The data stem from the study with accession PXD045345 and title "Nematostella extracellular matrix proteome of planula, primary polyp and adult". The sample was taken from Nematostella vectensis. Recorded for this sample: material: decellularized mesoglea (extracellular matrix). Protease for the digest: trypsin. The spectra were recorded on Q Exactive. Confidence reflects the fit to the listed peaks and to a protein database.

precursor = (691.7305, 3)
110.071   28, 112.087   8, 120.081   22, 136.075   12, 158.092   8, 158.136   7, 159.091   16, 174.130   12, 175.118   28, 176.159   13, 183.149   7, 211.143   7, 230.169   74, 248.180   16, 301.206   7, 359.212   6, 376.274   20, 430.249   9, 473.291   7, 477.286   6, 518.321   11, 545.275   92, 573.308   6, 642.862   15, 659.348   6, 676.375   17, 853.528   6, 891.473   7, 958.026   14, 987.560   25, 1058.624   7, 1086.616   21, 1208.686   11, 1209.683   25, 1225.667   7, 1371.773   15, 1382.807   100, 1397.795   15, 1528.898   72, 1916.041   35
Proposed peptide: (tmt)-AEDPSK(tmt)PTIPIFGSR 99%
Elemental formula: C88[13C]8H155N21[15N]2O27
Precursor mass error: +1.2 ppm
Matched intensity: 55%
Bond coverage: 7 of 14
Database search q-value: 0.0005
Fragment assignments:
110.071   28 [unassigned], 112.087   8 [immonium R-NH3], 120.081   22 [immonium F], 136.075   12 [unassigned], 158.092   8 [y1-NH3], 158.136   7 [unassigned], 159.091   16 [unassigned], 174.130   12 [unassigned], 175.118   28 [y1], 176.159   13 [unassigned], 183.149   7 [int IP-CO], 211.143   7 [int IP], 230.169   74 [cleaved tag], 248.180   16 [unassigned], 301.206   7 [b1], 359.212   6 [unassigned], 376.274   20 [unassigned], 430.249   9 [b2], 473.291   7 [unassigned], 477.286   6 [unassigned], 518.321   11 [unassigned], 545.275   92 [b3], 573.308   6 [unassigned], 642.862   15 [b8^2], 659.348   6 [y6-NH3], 676.375   17 [y6], 853.528   6 [int PSK(tmt)PTI], 891.473   7 [unassigned], 958.026   14 [unassigned], 987.560   25 [y9], 1058.624   7 [a6], 1086.616   21 [b6], 1208.686   11 [unassigned], 1209.683   25 [unassigned], 1225.667   7 [unassigned], 1371.773   15 [unassigned], 1382.807   100 [unassigned], 1397.795   15 [b9], 1528.898   72 [y12], 1916.041   35 [unassigned]